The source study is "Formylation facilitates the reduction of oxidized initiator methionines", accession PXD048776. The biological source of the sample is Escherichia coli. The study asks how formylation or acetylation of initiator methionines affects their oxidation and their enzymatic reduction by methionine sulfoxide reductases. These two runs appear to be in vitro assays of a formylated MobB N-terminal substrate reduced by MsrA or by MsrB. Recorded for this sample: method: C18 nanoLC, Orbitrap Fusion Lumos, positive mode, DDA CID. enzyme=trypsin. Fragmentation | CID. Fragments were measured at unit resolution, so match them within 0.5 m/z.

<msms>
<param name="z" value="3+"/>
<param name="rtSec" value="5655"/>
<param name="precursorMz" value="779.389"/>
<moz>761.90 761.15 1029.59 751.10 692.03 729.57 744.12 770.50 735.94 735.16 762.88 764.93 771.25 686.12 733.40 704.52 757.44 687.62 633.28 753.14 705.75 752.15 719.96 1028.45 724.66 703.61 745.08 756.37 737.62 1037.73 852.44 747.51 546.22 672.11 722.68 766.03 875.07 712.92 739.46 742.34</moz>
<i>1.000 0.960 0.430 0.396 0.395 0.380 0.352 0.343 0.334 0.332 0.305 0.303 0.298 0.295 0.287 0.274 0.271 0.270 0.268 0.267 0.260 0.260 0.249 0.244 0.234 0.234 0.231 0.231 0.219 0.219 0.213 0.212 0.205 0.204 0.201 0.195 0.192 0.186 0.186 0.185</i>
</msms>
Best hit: YVPVEGYAPWLVSGNASELER
Confidence: 90%
Mods: none
Bonds covered: 7 of 20
Source protein: (S)-ureidoglycine aminohydrolase (allE, P75713)
Position in protein: 136-156
Taxon: Escherichia coli
Observed mass: 2335.145 Da
Order not fixed by the main ion series: Y1-V2, P3-E5, G6-Y7, P9-N15, E18-R21
Ions assigned: b14-18^2 = 751.10; y13^2 = 729.57; y14^2 = 764.93; y6 = 704.52; y5 = 633.28; y19^2 = 1037.73; b16^2 = 852.44; y4 = 546.22; y16^2 = 875.07